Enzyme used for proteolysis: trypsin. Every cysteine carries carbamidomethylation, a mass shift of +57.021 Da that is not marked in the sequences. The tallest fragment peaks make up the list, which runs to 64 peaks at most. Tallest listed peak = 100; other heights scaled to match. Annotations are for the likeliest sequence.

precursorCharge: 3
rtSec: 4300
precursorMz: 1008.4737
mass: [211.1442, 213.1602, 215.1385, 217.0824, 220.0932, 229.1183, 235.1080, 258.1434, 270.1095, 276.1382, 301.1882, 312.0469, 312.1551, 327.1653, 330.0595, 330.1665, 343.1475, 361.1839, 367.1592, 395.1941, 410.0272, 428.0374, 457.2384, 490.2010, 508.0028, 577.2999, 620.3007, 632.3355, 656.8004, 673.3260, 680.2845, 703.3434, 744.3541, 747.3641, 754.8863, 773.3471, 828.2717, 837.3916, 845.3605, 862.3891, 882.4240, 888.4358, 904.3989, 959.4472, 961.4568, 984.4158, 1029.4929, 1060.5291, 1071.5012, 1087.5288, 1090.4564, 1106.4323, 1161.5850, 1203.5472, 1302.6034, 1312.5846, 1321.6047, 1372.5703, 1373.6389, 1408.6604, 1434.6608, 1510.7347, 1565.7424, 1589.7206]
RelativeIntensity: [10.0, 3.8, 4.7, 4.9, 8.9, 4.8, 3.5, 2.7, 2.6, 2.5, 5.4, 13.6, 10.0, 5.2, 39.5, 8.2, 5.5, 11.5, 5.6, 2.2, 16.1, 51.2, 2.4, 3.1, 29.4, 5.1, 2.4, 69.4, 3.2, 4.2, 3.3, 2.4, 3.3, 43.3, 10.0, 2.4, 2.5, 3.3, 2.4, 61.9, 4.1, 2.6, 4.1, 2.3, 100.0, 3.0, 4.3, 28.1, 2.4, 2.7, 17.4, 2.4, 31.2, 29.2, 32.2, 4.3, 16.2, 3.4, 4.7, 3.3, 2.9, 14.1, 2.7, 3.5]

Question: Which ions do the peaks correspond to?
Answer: 361.1839: y3, 632.3355: y6, 747.3641: y7, 862.3891: y8, 961.4568: y9, 1060.5291: y10, 1161.5850: y11, 1321.6047: y12, 773.3471: b8, 904.3989: b9, 1090.4564: b11, 1203.5472: b12, 1302.6034: b13, 1373.6389: b14, 1589.7206: b16, 457.2384: y4-NH3, 845.3605: y8-NH3, 327.1653: b4-H2O, 213.1602: int. LV, 215.1385: int. TI, 217.0824: int. SE, 235.1080: int. FS, 258.1434: int. VAS, 312.1551: int. SEL-H2O, 330.1665: int. SEL

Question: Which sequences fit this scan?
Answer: GTSVFSGHMGELVASELCTVVDDGTIADR
Confidence in the match: very high, 99%

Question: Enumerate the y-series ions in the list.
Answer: y3, y6, y7, y8, y9, y10, y11 and y12.

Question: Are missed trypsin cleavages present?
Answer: Zero.

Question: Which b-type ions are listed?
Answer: b8, b9, b11, b12, b13, b14 and b16.

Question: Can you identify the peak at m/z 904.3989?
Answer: m/z 904.3989 is assigned as b9, that is, the first 9 residues (GTSVFSGHM), charge 1+.